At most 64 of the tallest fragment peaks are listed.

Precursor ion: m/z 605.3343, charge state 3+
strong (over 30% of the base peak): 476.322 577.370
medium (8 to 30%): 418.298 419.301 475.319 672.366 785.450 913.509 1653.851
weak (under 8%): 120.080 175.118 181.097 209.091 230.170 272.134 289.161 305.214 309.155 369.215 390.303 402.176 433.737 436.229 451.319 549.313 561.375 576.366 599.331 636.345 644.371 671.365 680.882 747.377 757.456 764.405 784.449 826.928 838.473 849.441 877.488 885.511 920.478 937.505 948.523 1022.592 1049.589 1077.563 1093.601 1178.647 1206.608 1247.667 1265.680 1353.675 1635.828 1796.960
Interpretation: (tmtpro)-RFEEALQSIFNR (prob. 0.99)
Mods: a TMTpro tag on the N-terminus | Precursor error: +0.2 ppm | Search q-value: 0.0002 | From protein: Unconventional myosin-Id (Myo1d, Q5SYD0) | Organism: Mus musculus | Neutral mass: 1812.981 Da | Order taken from the database: none
Fragment assignments:
y1	175.118
y2	289.161
y3	436.229
y4	549.313
y5	636.345
y6	764.405
y7	877.488
y8	948.523
y9	1077.563
y10	1206.608
y11	1353.675
b3²⁺	369.215
b4²⁺	433.737
b5	937.505
b7	1178.647
b8	1265.680
y2-NH3	272.134
y6-NH3	747.377
b4-NH3	849.441
b5-NH3	920.478
b8-H2O	1247.667
b9-H2O²⁺	680.882
precursor-H2O³⁺	599.331
imm F	120.080
whole tag	305.214

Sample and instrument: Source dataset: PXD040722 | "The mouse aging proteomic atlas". The sample is from Mus musculus. Recorded for this sample: strain: C57BL/6J; genotype: wild type; mixed in run: ages 6, 15, 24 and 30 months. Cleaved with trypsin. The instrument in this experiment was Orbitrap Fusion Lumos.